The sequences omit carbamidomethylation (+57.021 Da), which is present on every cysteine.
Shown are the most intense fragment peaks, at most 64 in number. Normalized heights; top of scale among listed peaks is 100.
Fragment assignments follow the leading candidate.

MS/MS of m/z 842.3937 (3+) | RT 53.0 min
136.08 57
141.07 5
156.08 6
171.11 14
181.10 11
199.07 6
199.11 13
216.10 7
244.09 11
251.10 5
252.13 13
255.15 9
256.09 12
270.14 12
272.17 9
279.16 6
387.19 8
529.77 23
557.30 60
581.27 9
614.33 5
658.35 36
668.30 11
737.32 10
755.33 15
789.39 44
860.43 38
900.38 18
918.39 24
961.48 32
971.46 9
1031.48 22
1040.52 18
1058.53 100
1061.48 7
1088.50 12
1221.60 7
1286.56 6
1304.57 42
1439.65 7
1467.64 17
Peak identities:
272.17 y2
557.30 y5
279.16 y5++
658.35 y6
789.39 y7
860.43 y8
961.48 y9
1058.53 y10
529.77 y10++
1221.60 y11
244.09 b2
581.27 b5
668.30 b6
755.33 b7
918.39 b8
1031.48 b9
1088.50 b10
1304.57 b12
1467.64 b13
255.15 y2-NH3
1040.52 y10-H2O
737.32 b7-H2O
900.38 b8-H2O
1286.56 b12-H2O
216.10 a2
1439.65 a13
171.11 internal LG
181.10 internal PT-H2O
199.11 internal PT
251.10 internal SY
252.13 internal PTA-H2O
270.14 internal PTA
387.19 internal LGTD
136.08 immonium Y
Sequence: NEISHSSYLGTDYPTAMTPTSPR (prob. 99%)
Modified residues: none | Calculated monoisotopic mass: 2524.1540 Da | Explained intensity: 93% | Taxon: Homo sapiens | Neutral mass: 2524.159 Da | Stretches of unproven order: N1-E2, I3-H5, T11-D12, P19-S21, P22-R23

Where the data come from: The sample comes from Homo sapiens. Conditions of this sample: clinical group: histologically normal; time: adult; material: retina; extract: basic reversed-phase peptide fractionation; method: basic reversed-phase fractionation, LTQ Orbitrap Elite; fraction: 09. Peptide fragmentation: HCD.